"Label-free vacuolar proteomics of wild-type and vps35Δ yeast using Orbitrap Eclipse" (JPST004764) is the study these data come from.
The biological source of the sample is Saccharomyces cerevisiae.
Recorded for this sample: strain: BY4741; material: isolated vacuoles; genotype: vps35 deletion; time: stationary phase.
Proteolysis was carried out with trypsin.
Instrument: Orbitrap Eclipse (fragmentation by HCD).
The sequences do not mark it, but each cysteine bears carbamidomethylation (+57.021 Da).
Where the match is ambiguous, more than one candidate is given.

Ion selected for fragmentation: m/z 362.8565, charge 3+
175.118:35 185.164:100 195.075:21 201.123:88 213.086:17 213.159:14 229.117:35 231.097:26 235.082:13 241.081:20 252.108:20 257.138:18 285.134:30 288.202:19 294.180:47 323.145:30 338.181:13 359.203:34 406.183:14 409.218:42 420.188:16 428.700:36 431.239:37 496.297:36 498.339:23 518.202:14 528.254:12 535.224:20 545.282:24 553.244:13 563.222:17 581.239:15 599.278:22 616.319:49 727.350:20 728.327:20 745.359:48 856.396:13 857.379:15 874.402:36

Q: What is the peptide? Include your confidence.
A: LVEEANHFK
ID confidence: 99%

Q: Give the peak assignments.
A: a2 at 185.164, internal VE-CO at 201.123, b2 at 213.159, internal VE at 229.117, internal NH at 252.108, internal HF-CO at 257.138, internal HF at 285.134, y2 at 294.180, internal ANH at 323.145, y7-H2O^2 at 428.700, y3 at 431.239, y4-NH3 at 528.254, y4 at 545.282, y5 at 616.319, y6-H2O at 727.350, y6-NH3 at 728.327, y6 at 745.359, y7-H2O at 856.396, y7-NH3 at 857.379, y7 at 874.402